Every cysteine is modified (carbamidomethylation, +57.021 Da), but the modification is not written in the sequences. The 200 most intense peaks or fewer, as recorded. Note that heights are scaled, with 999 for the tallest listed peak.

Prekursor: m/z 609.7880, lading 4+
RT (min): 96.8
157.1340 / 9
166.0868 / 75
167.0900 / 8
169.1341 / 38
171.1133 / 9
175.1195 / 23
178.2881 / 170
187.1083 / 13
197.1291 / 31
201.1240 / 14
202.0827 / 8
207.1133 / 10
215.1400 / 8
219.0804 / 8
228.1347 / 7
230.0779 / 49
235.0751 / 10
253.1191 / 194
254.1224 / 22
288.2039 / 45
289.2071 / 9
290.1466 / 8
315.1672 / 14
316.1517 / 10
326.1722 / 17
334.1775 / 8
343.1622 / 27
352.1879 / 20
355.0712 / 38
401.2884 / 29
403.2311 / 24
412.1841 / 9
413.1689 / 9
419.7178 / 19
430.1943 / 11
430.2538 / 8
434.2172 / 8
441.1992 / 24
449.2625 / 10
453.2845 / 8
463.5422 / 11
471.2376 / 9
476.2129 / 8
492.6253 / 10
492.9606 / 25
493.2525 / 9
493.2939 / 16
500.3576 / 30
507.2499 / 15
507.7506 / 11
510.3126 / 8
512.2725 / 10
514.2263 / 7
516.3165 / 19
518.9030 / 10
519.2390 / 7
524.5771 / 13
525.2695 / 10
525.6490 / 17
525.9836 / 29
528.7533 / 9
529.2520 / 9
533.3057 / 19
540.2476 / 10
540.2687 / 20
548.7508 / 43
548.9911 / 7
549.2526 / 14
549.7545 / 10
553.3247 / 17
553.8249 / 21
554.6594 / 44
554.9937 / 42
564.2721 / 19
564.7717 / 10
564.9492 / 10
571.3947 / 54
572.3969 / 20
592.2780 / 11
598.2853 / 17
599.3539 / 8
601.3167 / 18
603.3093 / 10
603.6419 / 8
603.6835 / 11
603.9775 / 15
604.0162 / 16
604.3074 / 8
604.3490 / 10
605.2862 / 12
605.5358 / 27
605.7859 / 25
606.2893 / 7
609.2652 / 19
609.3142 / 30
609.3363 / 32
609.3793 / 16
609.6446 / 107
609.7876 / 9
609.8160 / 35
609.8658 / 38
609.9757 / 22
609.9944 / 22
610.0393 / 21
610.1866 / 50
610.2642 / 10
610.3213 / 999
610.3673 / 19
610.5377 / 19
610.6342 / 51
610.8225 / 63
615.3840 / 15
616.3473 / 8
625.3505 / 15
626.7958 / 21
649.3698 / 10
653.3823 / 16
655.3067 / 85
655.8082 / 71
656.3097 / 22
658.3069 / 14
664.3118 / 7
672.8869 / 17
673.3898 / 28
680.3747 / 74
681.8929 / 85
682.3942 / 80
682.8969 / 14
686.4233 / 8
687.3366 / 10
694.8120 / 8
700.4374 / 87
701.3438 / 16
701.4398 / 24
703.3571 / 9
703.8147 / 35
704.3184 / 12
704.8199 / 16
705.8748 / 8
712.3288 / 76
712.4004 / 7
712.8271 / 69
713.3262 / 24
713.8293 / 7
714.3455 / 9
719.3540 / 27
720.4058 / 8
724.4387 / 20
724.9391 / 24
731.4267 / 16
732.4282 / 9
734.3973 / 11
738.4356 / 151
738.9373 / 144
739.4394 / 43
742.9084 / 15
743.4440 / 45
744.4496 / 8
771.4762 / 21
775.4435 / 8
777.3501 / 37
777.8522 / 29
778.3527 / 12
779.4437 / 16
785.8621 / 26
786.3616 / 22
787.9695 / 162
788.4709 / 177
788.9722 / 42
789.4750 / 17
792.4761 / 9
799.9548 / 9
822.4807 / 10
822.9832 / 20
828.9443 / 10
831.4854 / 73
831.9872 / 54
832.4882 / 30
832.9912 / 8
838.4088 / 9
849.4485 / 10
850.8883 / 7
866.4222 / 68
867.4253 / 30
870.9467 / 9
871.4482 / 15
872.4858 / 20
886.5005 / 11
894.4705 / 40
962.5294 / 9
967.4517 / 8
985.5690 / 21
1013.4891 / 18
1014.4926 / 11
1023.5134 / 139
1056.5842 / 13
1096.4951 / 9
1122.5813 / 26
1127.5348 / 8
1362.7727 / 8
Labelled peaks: y1 +R = 175.12, y2 +D = 290.15, y4 +GE = 476.21, y7 +SFK = 838.41, y8 +E = 967.45, y9 +E = 1096.50, y9²⁺ = 548.75, y10²⁺ +V = 598.29, y11²⁺ +G = 626.80, y12²⁺ +G = 655.31, y13²⁺ +N = 712.33, y14²⁺ +F = 785.86, b4 = 471.24, b6 +TF = 719.35, b7 +F = 866.42, b8 +F = 1013.49, b8²⁺ = 507.25, b9 +N = 1127.53, b9²⁺ = 564.27, y13-NH3²⁺ = 703.81, y14-NH3²⁺ = 777.35, y15-NH3²⁺ = 850.89, b6-H2O = 701.34, a2 = 207.11, p-H2O⁴⁺ = 605.29, p-NH3⁴⁺ = 605.54, p⁴⁺ = 609.79, b8²⁺ 13C = 507.75, y9²⁺ 13C = 549.25, y9²⁺ 13C2 = 549.75, b9²⁺ 13C = 564.77, p-NH3⁴⁺ 13C = 605.79, y12²⁺ 13C = 655.81, y12²⁺ 13C2 = 656.31, y13-NH3²⁺ 13C = 704.32, y13-NH3²⁺ 13C2 = 704.82, y13²⁺ 13C = 712.83, y13²⁺ 13C2 = 713.33, y13²⁺ 13C3 = 713.83, y14-NH3²⁺ 13C = 777.85, y14-NH3²⁺ 13C2 = 778.35, y14²⁺ 13C = 786.36, b7 13C = 867.43, b8 13C = 1014.49
Peptide call: YAHVTFFFNGGVEESFKGEDR, 90%
Mods: none
Monoisotopic mass: 2435.1182 Da
Precursor mass error: +1.9 ppm
Cleavages seen: 13 of 20
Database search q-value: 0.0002
Source protein: 2,3-bisphosphoglycerate-independent phosphoglycerate mutase (gpmI, Q8XDE9)
Position in protein: 337-357
Species: Escherichia coli
Precursor neutral mass: 2435.123 Da
Probably co-isolated: DNISLDLGNNAEAVILR, 3+, precursor 609.66. Ions: b2 = 230.08, y2 = 288.20, b3 = 343.16, y3 = 401.29, b4 = 430.19, y4 = 500.36, y5 = 571.39, b6 = 658.31, y6 = 700.44, y7 = 771.48, y10 = 1056.58

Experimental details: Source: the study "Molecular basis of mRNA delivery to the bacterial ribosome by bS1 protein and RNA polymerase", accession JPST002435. In terms of species, the sample is from Escherichia coli. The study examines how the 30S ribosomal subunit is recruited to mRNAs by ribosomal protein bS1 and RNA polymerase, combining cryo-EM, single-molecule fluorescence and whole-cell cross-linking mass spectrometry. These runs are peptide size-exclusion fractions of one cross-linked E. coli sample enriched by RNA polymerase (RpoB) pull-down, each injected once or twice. Recorded for this sample: fraction: peptide SEC fraction 9. Proteins were subjected to digestion with trypsin. Fragmentation: HCD; instrument: Orbitrap Fusion Lumos.